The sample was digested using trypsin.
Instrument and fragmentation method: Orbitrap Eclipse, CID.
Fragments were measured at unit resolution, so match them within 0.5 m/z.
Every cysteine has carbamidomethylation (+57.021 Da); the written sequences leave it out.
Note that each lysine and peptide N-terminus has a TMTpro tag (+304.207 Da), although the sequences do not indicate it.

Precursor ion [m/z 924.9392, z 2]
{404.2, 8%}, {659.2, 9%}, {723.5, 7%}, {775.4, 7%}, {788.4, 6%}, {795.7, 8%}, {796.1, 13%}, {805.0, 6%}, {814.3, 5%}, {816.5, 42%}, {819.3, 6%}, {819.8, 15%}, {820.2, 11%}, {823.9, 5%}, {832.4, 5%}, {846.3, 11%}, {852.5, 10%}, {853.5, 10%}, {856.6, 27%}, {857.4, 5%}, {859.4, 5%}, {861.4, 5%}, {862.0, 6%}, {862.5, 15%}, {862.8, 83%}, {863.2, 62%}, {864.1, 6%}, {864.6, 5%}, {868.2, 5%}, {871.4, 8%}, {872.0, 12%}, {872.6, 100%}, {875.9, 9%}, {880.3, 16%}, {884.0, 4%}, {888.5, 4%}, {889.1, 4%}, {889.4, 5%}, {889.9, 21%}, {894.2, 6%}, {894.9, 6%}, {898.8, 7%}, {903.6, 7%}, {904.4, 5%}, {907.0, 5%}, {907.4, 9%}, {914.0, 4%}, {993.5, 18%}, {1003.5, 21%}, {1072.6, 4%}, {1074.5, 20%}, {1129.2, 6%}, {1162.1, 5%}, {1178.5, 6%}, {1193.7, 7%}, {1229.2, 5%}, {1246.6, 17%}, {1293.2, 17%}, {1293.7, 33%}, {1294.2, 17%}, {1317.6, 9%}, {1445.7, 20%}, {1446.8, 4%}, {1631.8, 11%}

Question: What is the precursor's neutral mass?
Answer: 1847.864 Da = 2 × (m/z − 1.00728).

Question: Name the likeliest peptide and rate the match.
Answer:
1) SYSDVFAGDAQWQA, 0.99

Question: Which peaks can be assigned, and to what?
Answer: 404.2: y3 | 775.4: y7 | 846.3: y8 | 856.6: b5 | 857.4: b5+i | 993.5: y9 | 1003.5: b6 | 1074.5: b7 or y10-H2O | 1246.6: b9 | 1317.6: b10 | 1445.7: b11 | 1446.8: b11+i | 1631.8: b12

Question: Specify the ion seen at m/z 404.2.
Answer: You are looking at y3 at m/z 404.2, which corresponds to the last 3 residues (WQA), charge 1+.

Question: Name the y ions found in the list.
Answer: y3, y7, y8 and y9.

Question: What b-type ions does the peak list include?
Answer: b5, b6, b9, b10, b11 and b12.